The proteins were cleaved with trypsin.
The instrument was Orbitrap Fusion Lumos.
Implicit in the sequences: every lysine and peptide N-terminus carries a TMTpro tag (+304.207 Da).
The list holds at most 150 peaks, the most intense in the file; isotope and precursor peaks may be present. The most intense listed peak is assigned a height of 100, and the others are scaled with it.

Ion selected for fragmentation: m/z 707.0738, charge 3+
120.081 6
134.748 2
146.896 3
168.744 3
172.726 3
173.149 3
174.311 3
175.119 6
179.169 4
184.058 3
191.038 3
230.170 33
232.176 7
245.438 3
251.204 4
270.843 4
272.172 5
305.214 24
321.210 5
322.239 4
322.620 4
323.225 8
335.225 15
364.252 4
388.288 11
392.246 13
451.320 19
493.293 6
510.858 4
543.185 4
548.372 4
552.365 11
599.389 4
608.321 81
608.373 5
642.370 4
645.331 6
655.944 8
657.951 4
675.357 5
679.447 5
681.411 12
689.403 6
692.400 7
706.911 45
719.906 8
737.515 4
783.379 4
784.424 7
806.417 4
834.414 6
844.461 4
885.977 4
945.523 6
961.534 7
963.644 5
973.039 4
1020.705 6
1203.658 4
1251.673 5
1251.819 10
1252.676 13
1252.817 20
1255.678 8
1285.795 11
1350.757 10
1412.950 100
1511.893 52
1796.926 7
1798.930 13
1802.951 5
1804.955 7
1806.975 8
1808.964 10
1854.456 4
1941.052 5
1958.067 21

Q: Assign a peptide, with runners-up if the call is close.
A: STDPETAKETK
Confidence: very high

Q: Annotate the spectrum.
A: whole tag 305.214, a1 364.252, b1 392.246, y1 451.320, b2 493.293, y2 552.365, b3 608.321, y3 681.411, b8^2+ 719.906, b9^2+ 784.424, a5 806.417, b5 834.414, y6 1285.795, y8 1511.893

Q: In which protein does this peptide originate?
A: Protein PRRC2C (Prrc2c, Q3TLH4), residues 2101 to 2111.

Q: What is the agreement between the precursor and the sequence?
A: The mass error is +0.3 ppm, as the calculated m/z is 707.0736.